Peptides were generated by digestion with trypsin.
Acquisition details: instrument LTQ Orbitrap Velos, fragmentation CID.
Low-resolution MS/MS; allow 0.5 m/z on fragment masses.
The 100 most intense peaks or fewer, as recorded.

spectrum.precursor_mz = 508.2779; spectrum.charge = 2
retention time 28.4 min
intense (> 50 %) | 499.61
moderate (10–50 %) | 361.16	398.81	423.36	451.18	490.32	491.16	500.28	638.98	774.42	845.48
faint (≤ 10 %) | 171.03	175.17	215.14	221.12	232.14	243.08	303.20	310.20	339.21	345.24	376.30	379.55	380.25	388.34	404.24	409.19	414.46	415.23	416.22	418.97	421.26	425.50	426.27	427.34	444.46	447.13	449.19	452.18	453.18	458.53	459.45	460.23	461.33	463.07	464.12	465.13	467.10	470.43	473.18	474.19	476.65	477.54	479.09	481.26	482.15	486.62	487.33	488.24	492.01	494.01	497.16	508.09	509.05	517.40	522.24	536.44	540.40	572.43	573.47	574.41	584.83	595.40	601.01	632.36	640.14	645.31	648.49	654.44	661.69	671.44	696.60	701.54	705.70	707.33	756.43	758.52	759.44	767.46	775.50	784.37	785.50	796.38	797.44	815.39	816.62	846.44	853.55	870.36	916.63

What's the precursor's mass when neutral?
Neutral mass = 2 × (m/z − 1.00728) = 1014.541 Da.

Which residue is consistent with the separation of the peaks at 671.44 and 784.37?
The residue mass of leucine or isoleucine (L/I) is 113.08, which matches the gap of 112.93.

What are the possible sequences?
VASGENLLGR
Estimated confidence: confident

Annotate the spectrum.
b2 at 171.03, y2-NH3 at 215.14, y2 at 232.14, y3 at 345.24, y8²⁺ at 423.36, parent-H2O²⁺ at 499.61, b6-H2O at 540.40, y5 at 572.43, b7 at 671.44, y7 at 758.52, y7 iso1 at 759.44, b8 at 784.37, b8 iso1 at 785.50, y8 at 845.48, y8 iso1 at 846.44